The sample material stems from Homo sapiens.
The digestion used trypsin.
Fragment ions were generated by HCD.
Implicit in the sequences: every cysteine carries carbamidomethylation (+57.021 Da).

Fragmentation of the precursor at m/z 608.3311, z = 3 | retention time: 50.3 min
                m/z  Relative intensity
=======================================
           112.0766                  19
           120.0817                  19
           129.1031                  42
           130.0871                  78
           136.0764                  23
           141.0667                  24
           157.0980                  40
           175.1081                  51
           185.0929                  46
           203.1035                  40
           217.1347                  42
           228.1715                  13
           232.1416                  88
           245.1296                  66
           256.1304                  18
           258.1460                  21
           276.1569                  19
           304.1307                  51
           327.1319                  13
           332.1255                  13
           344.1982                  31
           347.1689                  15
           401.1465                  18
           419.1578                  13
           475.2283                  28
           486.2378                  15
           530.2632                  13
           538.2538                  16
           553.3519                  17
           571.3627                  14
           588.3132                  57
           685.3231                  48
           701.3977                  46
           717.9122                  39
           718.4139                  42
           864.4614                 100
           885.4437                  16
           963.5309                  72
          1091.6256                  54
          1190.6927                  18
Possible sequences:
  TTADPFVKVYLLQDGR (confidence 99%)
PTMs: none; Chemical formula: C83H131N21O25; Theoretical neutral mass: 1821.9625 Da; Share of listed intensity explained: 66%; Bonds covered: 11 of 15; Protein match: Synaptotagmin-12 (SYT12, Q8IV01); Neutral mass: 1821.971 Da; Stretches of unproven order: A3-D4, P5-F6, G15-R16
Labelled peaks:
120.0817  immonium F
136.0764  immonium Y
175.1081  a(2)
185.0929  b(2)-H2O
203.1035  b(2)
217.1347  internal PF-CO
228.1715  internal VK
232.1416  y(2)
245.1296  internal PF
256.1304  b(3)-H2O
344.1982  internal PFV
347.1689  y(3)
475.2283  y(4)
571.3627  internal PFVKV
588.3132  y(5)
701.3977  y(6)
717.9122  y(12)²⁺
718.4139  y(12)²⁺ iso1
864.4614  y(7)
963.5309  y(8)
1091.6256  y(9)
1190.6927  y(10)